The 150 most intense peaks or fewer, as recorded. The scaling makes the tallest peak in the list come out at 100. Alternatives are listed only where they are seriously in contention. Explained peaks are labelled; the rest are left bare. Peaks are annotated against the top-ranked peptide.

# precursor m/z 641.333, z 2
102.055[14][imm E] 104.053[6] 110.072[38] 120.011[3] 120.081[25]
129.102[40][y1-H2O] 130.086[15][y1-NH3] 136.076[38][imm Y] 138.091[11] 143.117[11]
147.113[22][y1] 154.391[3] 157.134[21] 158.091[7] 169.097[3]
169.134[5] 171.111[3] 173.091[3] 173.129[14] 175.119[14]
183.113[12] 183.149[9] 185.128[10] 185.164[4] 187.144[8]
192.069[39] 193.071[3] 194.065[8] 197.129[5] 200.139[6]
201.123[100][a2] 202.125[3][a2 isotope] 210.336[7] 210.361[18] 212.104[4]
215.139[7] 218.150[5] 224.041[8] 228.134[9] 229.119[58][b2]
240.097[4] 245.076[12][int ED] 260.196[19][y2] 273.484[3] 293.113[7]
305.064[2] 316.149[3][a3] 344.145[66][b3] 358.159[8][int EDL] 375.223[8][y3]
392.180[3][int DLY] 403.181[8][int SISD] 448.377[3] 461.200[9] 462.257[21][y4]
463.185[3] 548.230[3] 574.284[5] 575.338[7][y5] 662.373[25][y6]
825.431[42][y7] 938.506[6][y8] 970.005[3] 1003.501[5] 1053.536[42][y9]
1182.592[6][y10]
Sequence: VEDLYSISDLK
Match probability: 0.99
Other possibilities: -
Modified residues: none
Calculated mass: 1280.6500 Da
Intensity explained: 60%
Backbone bonds with an ion: 10 of 10
From protein: N-acetyl-alpha-D-glucosaminyl L-malate synthase (bshA, P42982)
Protein positions: 266-276
Species: Bacillus subtilis
Residues the ladder does not order: none

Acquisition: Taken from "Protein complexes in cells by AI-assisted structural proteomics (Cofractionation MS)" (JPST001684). This one is from Bacillus subtilis subsp. subtilis str. 168. The sample: strain: 168. Proteolysis: trypsin. The instrument in this experiment was Q Exactive.